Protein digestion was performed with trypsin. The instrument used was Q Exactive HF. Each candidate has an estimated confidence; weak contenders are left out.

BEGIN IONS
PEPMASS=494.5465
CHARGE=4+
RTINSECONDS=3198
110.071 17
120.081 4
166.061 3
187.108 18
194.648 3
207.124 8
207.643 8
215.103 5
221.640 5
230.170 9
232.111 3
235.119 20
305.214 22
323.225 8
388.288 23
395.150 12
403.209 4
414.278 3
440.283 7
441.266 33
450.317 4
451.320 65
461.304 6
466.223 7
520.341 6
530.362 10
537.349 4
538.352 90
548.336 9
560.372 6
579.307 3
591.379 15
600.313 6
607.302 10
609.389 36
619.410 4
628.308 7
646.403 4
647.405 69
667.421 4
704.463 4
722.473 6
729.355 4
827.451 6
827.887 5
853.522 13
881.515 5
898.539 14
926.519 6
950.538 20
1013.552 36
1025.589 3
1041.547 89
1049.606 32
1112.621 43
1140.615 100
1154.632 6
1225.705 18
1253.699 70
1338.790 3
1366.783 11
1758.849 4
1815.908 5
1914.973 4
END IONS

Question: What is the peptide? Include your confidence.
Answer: DVK[+304.2071]PHC[+57.0215]VLLASK[+304.2071]
Assignment confidence: 99%

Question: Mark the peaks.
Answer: 110.071 immonium H; 187.108 a2; 207.124 PH-CO internal; 215.103 b2; 235.119 PH internal; 305.214 tag ion; 395.150 PHC[+57.0215] internal; 441.266 b5²⁺; 451.320 y1; 520.341 y2-H2O; 530.362 K[+304.2071]P internal; 538.352 y2; 591.379 y3-H2O; 607.302 PHC[+57.0215]VL internal; 609.389 y3; 619.410 a3; 647.405 b3; 667.421 K[+304.2071]PH internal; 704.463 y4-H2O; 722.473 y4; 827.451 K[+304.2071]PHC[+57.0215] internal; 853.522 a5; 881.515 b5; 1013.552 a6; 1041.547 b6; 1112.621 a7; 1140.615 b7; 1225.705 a8; 1253.699 b8; 1338.790 a9; 1366.783 b9

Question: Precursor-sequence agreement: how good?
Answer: Calculated m/z 494.5468 implies an error of -0.6 ppm.

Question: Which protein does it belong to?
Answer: Peripheral plasma membrane protein CASK (Cask, Q62915), residues 141 to 152 (shared; other genes: 1).